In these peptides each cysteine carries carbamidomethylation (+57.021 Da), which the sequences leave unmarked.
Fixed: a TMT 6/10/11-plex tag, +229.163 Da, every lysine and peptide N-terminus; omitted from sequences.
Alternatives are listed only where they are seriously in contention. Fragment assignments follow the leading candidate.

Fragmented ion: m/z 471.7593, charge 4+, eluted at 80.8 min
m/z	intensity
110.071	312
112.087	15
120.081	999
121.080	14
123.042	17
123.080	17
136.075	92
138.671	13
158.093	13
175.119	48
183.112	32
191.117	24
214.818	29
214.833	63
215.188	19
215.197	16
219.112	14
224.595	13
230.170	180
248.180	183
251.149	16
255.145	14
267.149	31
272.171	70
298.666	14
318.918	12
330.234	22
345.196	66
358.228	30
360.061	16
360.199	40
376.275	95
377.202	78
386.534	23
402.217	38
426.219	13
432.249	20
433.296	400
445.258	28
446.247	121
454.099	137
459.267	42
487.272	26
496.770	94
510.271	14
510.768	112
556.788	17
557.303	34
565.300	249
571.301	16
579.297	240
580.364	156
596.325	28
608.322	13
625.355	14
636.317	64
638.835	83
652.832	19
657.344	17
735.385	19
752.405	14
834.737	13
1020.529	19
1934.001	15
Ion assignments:
376.275 → y1
433.296 → y2
580.364 → y3
345.196 → b1
402.217 → b2
636.317 → b4
735.385 → b5
446.247 → b6++
1020.529 → b7
510.768 → b7++
579.297 → b8++
386.534 → b8+++
652.832 → b9++
445.258 → a3
608.322 → a4
110.071 → immonium H
112.087 → immonium R-NH3
120.081 → immonium F
136.075 → immonium Y
230.170 → intact tag
Best candidate: DGAYVREHFFGK
ID confidence: 0.99
Lower-ranked matches: none
Molecular formula: C82[13C]8H132N20[15N]2O22 | Mass error: -0.8 ppm | Matched intensity: 64% | Bond coverage: 10 of 11 | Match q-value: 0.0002

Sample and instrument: Digested with trypsin.